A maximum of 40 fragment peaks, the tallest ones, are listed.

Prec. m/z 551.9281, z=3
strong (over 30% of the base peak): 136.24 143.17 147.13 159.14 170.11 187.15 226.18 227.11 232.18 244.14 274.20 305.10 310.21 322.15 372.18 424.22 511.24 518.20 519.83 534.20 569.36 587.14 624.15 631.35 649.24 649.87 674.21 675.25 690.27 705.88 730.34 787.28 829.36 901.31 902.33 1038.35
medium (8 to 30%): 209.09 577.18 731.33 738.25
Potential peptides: {"DQLC(cam)VHNISYNYK": 0.99}
Mods: carbamidomethylation on C4
Chemical formula: C72H108N20O23S
Monoisotopic mass: 1652.7617 Da
Error: +0.5 ppm
Residues whose order the peaks leave open: D1-Q2, C4-V5
Ion assignments: [(136.24, "Imm-Y"), (147.13, "y1"), (244.14, "b2"), (310.21, "y2"), (424.22, "y3"), (519.83, "y8^2"), (534.20, "b9^2"), (569.36, "y9^2 or y4-H2O"), (587.14, "y4"), (649.24, "y10^2"), (674.21, "y5"), (675.25, "y5 M+1"), (705.88, "y11^2"), (787.28, "y6"), (901.31, "y7"), (902.33, "y7 M+1"), (1038.35, "y8")]

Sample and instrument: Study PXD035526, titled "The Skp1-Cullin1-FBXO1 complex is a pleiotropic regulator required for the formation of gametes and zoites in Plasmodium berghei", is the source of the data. Organism of origin: Plasmodium berghei anka. Expect fragment mass errors of up to 0.5 m/z.